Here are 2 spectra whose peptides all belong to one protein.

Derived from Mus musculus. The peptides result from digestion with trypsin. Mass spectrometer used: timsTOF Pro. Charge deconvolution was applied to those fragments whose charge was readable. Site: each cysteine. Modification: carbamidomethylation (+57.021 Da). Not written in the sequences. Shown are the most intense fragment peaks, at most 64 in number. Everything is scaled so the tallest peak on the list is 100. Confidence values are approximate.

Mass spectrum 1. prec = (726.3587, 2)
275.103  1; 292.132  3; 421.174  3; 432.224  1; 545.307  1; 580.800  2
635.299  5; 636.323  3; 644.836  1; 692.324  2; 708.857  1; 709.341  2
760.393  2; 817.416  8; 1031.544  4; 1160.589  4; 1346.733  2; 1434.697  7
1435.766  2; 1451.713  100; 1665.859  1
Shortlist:
- YQEK(hib)GSQLQER [0.90]
Labelled peaks: 275.103: b2-17 | 292.132: b2 | 421.174: b3 | 432.224: y3 | 545.307: y4 | 580.800: y9^2 | 635.299: b4 | 636.323: y10-17^2 | 644.836: y10^2 | 692.324: b5 | 760.393: y6 | 817.416: y7 | 1031.544: y8 | 1160.589: y9 | 1451.713: precursor

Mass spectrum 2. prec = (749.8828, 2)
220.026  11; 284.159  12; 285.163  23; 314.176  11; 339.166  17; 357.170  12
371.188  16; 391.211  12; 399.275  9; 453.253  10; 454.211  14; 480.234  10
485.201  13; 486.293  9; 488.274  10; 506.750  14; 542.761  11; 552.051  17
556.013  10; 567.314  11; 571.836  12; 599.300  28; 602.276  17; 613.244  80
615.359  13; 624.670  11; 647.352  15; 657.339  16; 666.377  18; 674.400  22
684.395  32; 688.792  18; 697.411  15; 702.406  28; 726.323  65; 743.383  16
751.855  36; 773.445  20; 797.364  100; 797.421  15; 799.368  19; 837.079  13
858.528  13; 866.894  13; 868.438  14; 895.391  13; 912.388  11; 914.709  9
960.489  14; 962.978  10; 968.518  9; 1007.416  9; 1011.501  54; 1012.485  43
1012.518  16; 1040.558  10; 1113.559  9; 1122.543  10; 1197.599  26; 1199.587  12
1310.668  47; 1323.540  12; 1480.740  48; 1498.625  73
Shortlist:
- STLSVK(hib)AICDYR [0.90]
Labelled peaks: 284.159: b3-18 | 371.188: b4-18 | 488.274: b5 | 599.300: y9^2 | 613.244: y4 | 684.395: b6-18 | 702.406: b6 | 726.323: y5 | 773.445: b7 | 797.364: y6 | 1011.501: y7 | 1197.599: y9 | 1310.668: y10

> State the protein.
Microtubule-actin cross-linking factor 1, isoforms 1/2/3/4 (Macf1, Q9QXZ0).